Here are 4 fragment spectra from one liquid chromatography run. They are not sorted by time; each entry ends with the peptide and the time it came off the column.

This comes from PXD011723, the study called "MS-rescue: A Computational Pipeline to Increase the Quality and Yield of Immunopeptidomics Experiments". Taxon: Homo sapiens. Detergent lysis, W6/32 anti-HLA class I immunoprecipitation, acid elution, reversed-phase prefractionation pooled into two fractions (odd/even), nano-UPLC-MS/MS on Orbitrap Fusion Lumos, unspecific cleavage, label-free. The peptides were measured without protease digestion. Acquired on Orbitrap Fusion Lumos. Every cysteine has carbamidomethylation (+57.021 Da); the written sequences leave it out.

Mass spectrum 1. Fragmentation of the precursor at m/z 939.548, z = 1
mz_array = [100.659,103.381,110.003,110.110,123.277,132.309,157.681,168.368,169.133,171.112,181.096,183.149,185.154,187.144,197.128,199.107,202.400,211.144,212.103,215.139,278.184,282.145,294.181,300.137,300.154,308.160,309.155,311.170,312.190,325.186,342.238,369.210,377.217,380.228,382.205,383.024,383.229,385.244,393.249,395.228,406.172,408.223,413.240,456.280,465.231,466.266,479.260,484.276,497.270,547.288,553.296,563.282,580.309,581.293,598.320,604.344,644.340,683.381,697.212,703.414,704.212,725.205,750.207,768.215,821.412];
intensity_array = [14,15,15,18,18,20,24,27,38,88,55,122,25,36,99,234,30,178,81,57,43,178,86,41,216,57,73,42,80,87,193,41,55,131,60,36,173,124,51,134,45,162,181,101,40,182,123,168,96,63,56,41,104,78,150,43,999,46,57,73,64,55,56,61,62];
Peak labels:
342.238 y3
456.280 y4
199.107 b2
300.154 b3
413.240 b4
484.276 b5
598.320 b6
395.228 b4-H2O
466.266 b5-H2O
580.309 b6-H2O
581.293 b6-NH3
171.112 a2
385.244 a4
294.181 PTI-H2O internal
312.190 PTI internal
325.186 NPI internal
383.229 PTIA internal
497.270 PTIAN internal
Top hit: TPTIANPIL [99%]
RT: 79.0 min

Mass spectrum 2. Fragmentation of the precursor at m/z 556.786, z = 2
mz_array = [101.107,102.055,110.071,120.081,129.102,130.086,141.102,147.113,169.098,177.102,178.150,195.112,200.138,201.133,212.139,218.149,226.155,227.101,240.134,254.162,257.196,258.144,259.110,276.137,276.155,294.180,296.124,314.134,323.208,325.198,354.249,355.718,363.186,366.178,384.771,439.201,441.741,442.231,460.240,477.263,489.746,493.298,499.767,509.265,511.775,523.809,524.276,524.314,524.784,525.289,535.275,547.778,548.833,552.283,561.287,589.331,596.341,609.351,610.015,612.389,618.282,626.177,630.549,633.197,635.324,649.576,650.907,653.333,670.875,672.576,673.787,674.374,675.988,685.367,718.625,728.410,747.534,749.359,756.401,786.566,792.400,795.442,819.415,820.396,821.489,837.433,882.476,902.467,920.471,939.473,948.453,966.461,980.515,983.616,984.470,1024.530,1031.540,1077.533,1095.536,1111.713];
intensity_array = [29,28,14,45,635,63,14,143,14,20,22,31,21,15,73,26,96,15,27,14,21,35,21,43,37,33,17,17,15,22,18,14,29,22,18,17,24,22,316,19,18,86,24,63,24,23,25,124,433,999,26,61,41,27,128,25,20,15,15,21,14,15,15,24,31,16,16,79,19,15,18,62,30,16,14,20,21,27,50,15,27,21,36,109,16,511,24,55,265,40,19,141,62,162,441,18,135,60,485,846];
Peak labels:
147.113 y1
276.155 y2
363.186 y3
460.240 y4
561.287 y5
674.374 y6
984.470 y8
276.137 b2
439.201 b3
552.283 b4
653.333 b5
966.461 b8
129.102 y1-H2O
130.086 y1-NH3
258.144 y2-H2O
442.231 y4-H2O
920.471 y8-CH4SO
212.139 b2-CH4SO
259.110 b2-NH3
589.331 b5-CH4SO
635.324 b5-H2O
820.396 b7-NH3
902.467 b8-CH4SO
948.453 b8-H2O
101.107 a1
524.784 prec-CH4SO²⁺
547.778 prec-H2O²⁺
296.124 PSE-H2O internal
314.134 PSE internal
102.055 imm. E
Top hit: KM[+15.9949]YLTPSEK [99%]
RT: 28.8 min

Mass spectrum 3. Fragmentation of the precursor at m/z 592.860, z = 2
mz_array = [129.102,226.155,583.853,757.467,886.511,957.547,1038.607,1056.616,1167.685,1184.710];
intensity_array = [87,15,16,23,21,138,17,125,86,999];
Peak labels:
757.467 y6
886.511 y7
957.547 y8
1056.616 y9
1038.607 b9
129.102 y1-H2O
583.853 prec-H2O²⁺
1184.710 prec
Top hit: KVAENVIRQK [99%]
RT: 25.7 min

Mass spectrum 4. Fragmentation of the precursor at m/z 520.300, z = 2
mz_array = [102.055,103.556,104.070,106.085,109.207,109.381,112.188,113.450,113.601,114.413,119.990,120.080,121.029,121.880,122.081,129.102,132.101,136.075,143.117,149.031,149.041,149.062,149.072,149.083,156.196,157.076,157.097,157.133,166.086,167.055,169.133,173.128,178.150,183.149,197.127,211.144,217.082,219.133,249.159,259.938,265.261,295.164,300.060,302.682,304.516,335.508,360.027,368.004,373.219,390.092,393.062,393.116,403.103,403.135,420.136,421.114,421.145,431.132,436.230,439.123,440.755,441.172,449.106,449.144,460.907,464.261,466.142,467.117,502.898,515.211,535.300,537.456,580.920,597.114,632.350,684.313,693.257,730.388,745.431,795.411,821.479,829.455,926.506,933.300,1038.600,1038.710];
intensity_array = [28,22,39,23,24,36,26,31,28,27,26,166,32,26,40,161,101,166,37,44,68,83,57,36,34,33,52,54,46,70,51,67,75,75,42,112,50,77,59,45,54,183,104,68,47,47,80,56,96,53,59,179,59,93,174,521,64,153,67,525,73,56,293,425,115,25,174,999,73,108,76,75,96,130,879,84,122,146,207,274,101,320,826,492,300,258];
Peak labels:
132.101 y1
295.164 y2
730.388 y6
829.455 y7
926.506 y8
211.144 b2
632.350 b6
745.431 b7
373.219 b7²⁺
183.149 a2
436.230 GQHI internal
136.075 imm. Y
Top hit: LPVGQHIYL [99%]
RT: 63.3 min